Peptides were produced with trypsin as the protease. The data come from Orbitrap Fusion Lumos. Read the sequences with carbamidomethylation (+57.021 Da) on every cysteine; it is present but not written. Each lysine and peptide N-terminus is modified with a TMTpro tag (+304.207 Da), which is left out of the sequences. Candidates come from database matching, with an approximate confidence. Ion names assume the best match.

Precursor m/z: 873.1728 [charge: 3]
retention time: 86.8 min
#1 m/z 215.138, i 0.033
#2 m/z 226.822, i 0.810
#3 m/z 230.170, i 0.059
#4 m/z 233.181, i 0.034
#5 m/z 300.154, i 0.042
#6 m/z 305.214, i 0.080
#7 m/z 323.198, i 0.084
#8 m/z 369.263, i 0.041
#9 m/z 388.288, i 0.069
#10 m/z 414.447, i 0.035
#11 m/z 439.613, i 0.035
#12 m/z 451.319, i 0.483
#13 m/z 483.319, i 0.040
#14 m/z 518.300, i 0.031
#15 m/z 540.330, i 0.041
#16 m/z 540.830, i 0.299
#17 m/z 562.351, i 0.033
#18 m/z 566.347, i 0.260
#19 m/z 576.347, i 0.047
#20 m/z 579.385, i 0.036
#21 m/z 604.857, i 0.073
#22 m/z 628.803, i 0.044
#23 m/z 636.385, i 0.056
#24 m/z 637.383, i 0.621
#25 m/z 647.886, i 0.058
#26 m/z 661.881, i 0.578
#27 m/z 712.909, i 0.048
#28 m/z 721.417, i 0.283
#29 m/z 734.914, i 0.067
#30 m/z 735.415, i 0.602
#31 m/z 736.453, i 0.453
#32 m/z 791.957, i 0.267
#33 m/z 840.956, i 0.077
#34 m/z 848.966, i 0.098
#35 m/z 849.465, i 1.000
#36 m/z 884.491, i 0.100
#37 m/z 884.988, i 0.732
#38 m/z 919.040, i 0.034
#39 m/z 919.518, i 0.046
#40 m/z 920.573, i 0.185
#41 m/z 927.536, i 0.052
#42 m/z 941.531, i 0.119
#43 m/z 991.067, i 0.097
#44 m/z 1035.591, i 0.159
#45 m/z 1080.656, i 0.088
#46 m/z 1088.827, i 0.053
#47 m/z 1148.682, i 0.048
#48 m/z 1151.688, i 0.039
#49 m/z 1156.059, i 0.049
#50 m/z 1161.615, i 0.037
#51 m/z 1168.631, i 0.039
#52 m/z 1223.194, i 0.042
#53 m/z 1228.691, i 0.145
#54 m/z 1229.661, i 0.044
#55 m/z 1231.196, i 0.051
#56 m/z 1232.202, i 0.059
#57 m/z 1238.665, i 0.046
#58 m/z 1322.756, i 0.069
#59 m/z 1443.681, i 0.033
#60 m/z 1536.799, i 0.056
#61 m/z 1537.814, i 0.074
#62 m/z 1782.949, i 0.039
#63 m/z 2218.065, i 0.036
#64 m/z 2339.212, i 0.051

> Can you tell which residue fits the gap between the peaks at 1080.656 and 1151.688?
Spacing 71.032 -> alanine (A), residue mass 71.037.

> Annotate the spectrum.
y1 451.32
y2 566.35
y3 637.38
y4 736.45
y6 920.57
y7 1035.59
y7 2+ 518.30
y8 1148.68
b1 2+ 369.26
b3 2+ 483.32
b4 1080.66
b4 2+ 540.83
b5 1151.69
b5 2+ 576.35
b6 2+ 604.86
b7 1322.76
b7 2+ 661.88
b8 2+ 735.42
b9 2+ 791.96
b10 2+ 849.47
b11 2+ 884.99
b12 2+ 941.53
b13 2+ 991.07
b10-NH3 2+ 840.96
int. LDA 300.15
intact tag 305.21

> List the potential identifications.
KVEDAGNFLDALVADK
Confidence: 0.99

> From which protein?
Outer membrane protein (Bd2767, Q6MJK8), residues 161 to 176.

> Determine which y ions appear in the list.
y1, y2, y3, y4, y6, y7 and y8.

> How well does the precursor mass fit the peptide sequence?
Against the calculated m/z of 873.1721, the error is +0.8 ppm.

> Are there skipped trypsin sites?
Yes: after K1 (1 in all).